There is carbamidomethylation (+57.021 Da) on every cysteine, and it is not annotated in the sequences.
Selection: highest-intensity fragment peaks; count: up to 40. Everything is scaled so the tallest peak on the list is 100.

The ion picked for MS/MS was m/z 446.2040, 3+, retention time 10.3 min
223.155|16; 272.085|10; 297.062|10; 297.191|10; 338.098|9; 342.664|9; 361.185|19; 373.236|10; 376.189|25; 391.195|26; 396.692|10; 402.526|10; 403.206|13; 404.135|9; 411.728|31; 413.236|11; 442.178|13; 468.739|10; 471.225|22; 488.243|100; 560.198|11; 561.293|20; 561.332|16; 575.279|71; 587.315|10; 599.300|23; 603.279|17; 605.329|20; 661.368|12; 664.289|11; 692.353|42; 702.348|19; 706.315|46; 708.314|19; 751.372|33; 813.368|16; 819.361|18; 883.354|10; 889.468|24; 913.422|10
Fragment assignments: 883.35: y8 | 442.18: y8²⁺ | 603.28: y11²⁺ | 402.53: y11³⁺ | 913.42: b9 | 819.36: y8-CH4SO | 751.37: b7-H2O | 376.19: b7-H2O²⁺
Putative peptide: MPPKPAM[Oxidation]SGMHH
Certainty: 0.65
Next best: MPPKPAMSGM[Oxidation]HH [0.25]
The fragments leave the site open.
From protein: Copper(I)-binding protein (CCNA_03617, A0A0H3CFF5)
Protein's organism: Caulobacter vibrioides
Observed mass: 1335.590 Da

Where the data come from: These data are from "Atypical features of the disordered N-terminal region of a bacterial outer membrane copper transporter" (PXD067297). The sample was obtained from Caulobacter vibrioides NA1000. Sample details: strain: NA1000; medium: PYE. Proteins were proteolysed with trypsin. Instrument of acquisition: timsTOF Pro.